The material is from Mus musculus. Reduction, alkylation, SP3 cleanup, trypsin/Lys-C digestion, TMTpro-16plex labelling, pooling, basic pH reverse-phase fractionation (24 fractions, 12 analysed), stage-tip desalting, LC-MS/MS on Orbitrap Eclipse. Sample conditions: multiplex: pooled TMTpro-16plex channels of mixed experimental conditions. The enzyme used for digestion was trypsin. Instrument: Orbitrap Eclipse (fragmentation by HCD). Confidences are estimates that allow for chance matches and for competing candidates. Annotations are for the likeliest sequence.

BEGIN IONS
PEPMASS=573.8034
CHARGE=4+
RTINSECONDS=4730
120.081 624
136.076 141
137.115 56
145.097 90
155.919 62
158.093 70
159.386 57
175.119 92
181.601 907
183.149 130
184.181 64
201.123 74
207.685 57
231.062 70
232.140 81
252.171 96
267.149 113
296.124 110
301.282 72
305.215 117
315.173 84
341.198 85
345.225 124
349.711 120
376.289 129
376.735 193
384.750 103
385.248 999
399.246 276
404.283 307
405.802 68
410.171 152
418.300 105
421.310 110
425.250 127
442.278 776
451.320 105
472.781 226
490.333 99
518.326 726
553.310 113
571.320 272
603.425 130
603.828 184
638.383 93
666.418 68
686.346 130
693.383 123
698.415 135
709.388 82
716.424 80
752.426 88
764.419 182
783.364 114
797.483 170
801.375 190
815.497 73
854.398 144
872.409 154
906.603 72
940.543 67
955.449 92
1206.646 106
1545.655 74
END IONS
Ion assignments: nothing assigned
Match: no peptide assigned
Precursor neutral mass: 2291.184 Da